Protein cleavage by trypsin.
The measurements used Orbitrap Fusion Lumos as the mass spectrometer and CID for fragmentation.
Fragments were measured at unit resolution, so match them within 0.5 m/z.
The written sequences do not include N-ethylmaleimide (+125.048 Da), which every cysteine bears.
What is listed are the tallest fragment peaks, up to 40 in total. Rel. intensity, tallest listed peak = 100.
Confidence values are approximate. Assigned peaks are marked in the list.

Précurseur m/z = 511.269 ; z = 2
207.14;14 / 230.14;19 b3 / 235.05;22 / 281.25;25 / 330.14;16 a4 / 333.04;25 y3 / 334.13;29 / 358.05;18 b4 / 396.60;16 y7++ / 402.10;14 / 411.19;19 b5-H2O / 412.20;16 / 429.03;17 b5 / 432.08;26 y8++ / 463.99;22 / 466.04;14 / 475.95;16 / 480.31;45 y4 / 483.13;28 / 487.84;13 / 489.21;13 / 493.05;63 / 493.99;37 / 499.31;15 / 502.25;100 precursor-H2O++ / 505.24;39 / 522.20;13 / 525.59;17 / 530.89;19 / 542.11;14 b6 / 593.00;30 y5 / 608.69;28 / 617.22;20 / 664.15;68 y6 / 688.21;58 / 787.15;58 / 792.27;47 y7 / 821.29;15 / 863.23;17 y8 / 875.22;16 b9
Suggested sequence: TGAQALFGEK
Confidence: high
Close rivals: none in contention
Elemental formula: C45H72N12O15; Theoretical neutral mass: 1020.5240 Da; Backbone bonds with an ion: 7 of 9